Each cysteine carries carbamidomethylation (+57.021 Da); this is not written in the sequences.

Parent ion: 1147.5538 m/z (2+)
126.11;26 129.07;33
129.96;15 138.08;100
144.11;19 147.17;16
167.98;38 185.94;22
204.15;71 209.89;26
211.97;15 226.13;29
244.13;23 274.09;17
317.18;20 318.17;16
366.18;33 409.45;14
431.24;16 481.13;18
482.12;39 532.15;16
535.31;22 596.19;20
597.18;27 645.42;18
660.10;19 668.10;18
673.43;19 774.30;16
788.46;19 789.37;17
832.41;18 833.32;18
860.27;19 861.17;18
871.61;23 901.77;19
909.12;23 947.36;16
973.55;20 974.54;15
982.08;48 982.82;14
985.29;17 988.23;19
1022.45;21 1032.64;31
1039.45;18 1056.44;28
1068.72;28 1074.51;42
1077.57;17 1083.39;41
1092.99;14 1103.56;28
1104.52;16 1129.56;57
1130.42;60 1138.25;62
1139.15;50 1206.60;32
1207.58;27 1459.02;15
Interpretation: GTDKEQDVDVSSHSYTINGLK with an M+1 precursor, probability 85%
Mods: none
Monoisotopic mass: 2292.0870 Da
Share of listed intensity explained: 18%
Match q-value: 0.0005
Taxon: Homo sapiens
Labelled peaks:
mz,ion
147.17,y1 +K
317.18,y3 +GL
431.24,y4 +N
645.42,y6 +TI
1032.64,y9 +HSY
1206.60,y11 +SS
274.09,b3 +GTD
774.30,b7
988.23,b9 +VD
129.07,y1-H2O
1138.25,p-H2O++
1207.58,y11 iso1

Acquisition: The sample was obtained from Homo sapiens. Sample conditions: material: cerebrospinal fluid. Proteolysis was carried out with trypsin. The fragmentation method was HCD, and the measurements were made on Orbitrap Fusion Lumos. MS2 resolution: low (0.5 m/z tolerance).